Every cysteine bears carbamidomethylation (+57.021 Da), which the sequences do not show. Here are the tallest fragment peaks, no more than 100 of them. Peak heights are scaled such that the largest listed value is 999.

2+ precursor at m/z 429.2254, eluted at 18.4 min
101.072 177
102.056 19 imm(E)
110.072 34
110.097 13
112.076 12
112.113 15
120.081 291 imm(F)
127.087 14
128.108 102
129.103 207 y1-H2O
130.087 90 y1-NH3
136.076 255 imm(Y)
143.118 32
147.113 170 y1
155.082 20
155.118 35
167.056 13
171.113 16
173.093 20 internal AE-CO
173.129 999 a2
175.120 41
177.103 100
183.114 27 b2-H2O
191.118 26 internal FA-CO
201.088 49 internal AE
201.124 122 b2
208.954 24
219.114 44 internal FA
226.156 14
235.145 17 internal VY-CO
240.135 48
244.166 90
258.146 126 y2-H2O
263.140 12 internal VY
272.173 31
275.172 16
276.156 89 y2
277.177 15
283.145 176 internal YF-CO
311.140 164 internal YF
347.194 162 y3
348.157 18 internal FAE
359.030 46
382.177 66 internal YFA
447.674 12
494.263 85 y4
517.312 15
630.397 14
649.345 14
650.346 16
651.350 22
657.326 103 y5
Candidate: TVYFAEK
Posterior probability: 0.99
Formula: C41H60N8O12
Explained intensity: 77%
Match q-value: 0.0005
Source protein: Cysteine-rich protein 2 (CRIP2, A0A9L0SV04)
Position in protein: 11-17
Observed mass: 856.436 Da
Residues whose order the peaks leave open: T1-V2

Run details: Species: Equus caballus. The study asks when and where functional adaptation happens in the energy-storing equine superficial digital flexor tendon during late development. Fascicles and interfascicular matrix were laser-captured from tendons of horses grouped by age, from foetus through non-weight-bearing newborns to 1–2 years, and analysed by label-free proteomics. Sample details: material: superficial digital flexor tendon interfascicular matrix. Peptides were generated by digestion with trypsin. The measurements were made on Q Exactive.